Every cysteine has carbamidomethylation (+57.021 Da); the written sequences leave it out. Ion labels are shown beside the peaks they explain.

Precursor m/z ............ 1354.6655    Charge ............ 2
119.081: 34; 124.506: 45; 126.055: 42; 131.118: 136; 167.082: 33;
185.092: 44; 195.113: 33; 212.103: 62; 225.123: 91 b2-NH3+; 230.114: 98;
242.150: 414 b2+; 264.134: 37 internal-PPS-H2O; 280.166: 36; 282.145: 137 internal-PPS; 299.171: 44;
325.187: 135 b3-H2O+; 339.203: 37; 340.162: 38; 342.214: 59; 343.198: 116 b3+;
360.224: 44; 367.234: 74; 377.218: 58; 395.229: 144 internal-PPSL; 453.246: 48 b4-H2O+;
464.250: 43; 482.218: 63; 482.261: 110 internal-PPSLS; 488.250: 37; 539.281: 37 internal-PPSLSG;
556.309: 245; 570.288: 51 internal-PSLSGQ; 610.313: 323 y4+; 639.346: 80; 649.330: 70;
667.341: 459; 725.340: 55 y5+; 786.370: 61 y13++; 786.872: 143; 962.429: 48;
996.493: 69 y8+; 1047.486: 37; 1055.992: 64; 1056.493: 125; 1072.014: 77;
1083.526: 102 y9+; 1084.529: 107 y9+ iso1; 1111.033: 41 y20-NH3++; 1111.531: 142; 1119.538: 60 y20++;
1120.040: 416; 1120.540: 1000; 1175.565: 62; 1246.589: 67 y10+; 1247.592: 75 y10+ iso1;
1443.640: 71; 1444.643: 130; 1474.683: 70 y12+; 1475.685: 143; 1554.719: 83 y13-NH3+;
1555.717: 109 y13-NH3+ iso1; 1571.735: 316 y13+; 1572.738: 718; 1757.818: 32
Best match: LQTQPPSLSGQPPMYSGTLDCFRK
Est. probability: 0.90
Also possible: none
Modifications: only the fixed ones
Formula: C118H186N32O37S2
Calculated mass: 2707.3098 Da
Error: +2.5 ppm
Bond coverage: 10 of 23
Protein: Mitochondrial carnitine/acylcarnitine carrier protein (Slc25a20, Q9Z2Z6)
Residues: 38-61
Precursor neutral mass: 2707.316 Da
Order taken from the database: L1-Q2, P5-Q11, P13-M14, G17-L19, C21-K24

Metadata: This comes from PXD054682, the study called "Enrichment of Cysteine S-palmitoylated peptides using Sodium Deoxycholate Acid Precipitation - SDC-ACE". The study covers Acyrthosiphon pisum and Mus musculus. Sample conditions: material: tissue membrane protein fraction (pooled TMT mix of six tissues); tmt channels: kidney, heart, brain, liver, brown adipose tissue, white adipose tissue (2 replicates each), tissue mixture; extract: SDC-ACE enriched de-palmitoylated peptides; method: TMTpro labelling, high pH RP fractionation, Orbitrap Exploris 480, HCD; fraction: high pH fraction 02. Cleaved with trypsin. Fragmentation by HCD.